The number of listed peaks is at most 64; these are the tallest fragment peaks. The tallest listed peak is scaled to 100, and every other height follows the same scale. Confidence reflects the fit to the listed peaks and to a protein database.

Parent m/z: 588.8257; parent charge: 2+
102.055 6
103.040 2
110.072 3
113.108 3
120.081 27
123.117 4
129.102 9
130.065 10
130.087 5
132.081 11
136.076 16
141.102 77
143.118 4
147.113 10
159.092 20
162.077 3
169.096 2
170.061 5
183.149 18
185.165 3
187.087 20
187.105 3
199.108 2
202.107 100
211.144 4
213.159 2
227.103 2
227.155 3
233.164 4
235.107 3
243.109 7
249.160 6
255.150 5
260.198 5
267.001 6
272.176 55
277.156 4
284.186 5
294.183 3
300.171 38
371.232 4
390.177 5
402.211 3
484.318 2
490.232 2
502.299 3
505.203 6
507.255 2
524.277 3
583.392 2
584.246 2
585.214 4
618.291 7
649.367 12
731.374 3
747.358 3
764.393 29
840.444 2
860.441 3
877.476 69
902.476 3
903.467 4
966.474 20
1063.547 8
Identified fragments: y1 +K = 147.113, y2 +I = 260.198, y4 +NQ = 502.299, y5 +F = 649.367, y6 +D = 764.393, y7 +L = 877.476, b2 +LW = 300.171, y1-18 = 129.102, y1-17 = 130.087, y3-17 = 371.232, a2 = 272.176, internal-NQ = 243.109, internal-FNQ = 390.177, internal-LDFN = 490.232, internal-DFNQ = 505.203, imm F = 120.081, imm W = 159.092
Interpretation: LWLDFNQIK
Posterior probability: 99%
Not ruled out: none
Modified residues: none
Elemental formula: C57H85N13O14
Calculated monoisotopic mass: 1175.6339 Da
Backbone bonds with an ion: 6 of 8
Protein: Asporin (aspn, Q1LXA7)
Organism: Danio rerio
Stretches of unproven order: L1-W2, N6-Q7

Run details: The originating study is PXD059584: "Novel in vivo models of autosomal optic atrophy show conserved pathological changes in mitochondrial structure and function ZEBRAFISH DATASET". Organism of origin: Danio rerio. Recorded for this sample: material: larval heads. Digestion: trypsin. Instrument for these spectra: Q Exactive. Note that fragments of known charge are reported as if singly charged.